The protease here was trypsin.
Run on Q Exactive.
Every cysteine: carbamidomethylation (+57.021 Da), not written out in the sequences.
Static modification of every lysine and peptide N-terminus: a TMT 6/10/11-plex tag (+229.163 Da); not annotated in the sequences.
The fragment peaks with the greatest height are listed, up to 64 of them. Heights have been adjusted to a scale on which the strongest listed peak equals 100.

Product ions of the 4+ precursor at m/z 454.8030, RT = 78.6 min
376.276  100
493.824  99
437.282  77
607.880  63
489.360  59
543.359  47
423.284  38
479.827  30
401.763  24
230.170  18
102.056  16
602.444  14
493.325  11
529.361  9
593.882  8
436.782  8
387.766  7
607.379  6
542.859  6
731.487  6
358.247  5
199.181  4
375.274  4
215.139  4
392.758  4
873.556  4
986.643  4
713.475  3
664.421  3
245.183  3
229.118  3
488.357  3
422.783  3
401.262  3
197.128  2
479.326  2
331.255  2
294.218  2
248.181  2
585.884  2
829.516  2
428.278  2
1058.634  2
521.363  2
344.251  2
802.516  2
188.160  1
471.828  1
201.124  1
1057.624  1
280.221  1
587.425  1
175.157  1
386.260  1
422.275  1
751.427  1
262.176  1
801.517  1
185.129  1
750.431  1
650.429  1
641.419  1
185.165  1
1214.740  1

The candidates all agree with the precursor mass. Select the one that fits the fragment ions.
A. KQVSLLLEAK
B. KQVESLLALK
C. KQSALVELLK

It is C, KQSALVELLK. Number of matched b and y ions: 6 for A, 7 for B and 17 for C.

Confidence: 99%
Peak labels:
376.276	y1
489.360	y2
245.183	y2^2
602.444	y3
731.487	y4
587.425	b1
294.218	b1^2
358.247	b2^2
802.516	b3
401.763	b3^2
873.556	b4
437.282	b4^2
986.643	b5
493.824	b5^2
543.359	b6^2
607.880	b7^2
664.421	b8^2
713.475	y4-H2O
392.758	b3-H2O^2
428.278	b4-H2O^2
185.129	int. AL
201.124	int. VE-CO
229.118	int. VE
102.056	Imm-E
230.170	tag ion